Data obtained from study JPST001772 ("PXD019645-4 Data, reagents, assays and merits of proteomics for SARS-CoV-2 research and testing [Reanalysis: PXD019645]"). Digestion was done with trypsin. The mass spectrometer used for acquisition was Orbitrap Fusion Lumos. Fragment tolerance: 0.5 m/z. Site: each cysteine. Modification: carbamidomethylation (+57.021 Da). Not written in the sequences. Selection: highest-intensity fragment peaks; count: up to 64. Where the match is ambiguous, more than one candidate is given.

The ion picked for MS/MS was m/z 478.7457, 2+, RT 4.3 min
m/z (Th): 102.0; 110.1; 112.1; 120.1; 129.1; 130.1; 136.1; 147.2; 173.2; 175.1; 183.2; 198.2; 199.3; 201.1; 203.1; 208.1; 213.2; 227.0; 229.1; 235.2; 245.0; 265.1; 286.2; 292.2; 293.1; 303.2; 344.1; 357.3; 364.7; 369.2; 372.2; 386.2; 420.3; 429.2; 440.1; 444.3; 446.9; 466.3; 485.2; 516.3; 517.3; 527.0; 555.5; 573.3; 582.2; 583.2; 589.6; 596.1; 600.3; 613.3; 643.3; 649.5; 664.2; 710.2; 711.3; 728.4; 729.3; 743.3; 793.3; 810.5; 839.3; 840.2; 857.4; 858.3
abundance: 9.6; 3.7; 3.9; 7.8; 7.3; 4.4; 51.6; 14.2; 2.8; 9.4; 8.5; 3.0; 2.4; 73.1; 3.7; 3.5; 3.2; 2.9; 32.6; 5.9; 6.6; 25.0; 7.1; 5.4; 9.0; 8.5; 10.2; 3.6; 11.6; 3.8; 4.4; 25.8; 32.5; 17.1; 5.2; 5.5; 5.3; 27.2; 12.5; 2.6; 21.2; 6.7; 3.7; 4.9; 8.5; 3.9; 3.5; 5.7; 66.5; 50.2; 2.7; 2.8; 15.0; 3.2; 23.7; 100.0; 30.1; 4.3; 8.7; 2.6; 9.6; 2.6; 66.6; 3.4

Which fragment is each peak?
147.2 = y1, 303.2 = y2, 466.3 = y3, 613.3 = y4, 728.4 = y5, 364.7 = y5^2, 857.4 = y6, 429.2 = y6^2, 229.1 = b2, 344.1 = b3, 810.5 = b6, 129.1 = y1-H2O, 286.2 = y2-NH3, 711.3 = y5-NH3, 839.3 = y6-H2O, 420.3 = y6-H2O^2, 793.3 = b6-NH3, 201.1 = a2, 120.1 = imm F, 136.1 = imm Y, 729.3 = y5 M+1, 840.2 = y6-H2O M+1, 858.3 = y6 M+1

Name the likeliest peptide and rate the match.
VEDFYRK 99%

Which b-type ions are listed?
b2, b3 and b6.